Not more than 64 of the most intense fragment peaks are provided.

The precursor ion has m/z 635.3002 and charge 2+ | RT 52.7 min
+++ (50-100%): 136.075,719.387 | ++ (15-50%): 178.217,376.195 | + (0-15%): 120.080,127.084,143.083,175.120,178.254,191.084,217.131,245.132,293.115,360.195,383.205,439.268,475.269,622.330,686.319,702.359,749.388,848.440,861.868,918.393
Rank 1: (pyro)-QFYEPFVNSR
Estimated confidence: 99%
PTMs: cyclisation to pyroglutamate on the N-terminus
Elemental formula: C60H80N14O17
Monoisotopic mass: 1268.5826 Da
Mass error: +2.6 ppm
Matched intensity: 73%
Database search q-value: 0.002
Measured neutral mass: 1268.586 Da
Ion assignments: y(6) at 719.387; Imm-Y at 136.075; y(3) at 376.195; y(6)++ at 360.195; y(4) at 475.269; y(5) at 622.330; internal YE at 293.115; Imm-F at 120.080; y(1) at 175.120; y(7) at 848.440; y(6)-NH3 at 702.359

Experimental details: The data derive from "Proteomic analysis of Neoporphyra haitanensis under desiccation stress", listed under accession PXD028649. Sample origin: Pyropia haitanensis. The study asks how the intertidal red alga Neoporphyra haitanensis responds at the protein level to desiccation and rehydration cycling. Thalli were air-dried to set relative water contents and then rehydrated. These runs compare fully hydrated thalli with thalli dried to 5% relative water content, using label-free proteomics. Recorded for this sample: material: thalli; treatment: hydrated (control). Peptides were produced with trypsin as the protease. Spectra were acquired by HCD fragmentation; the instrument was Orbitrap Fusion Lumos.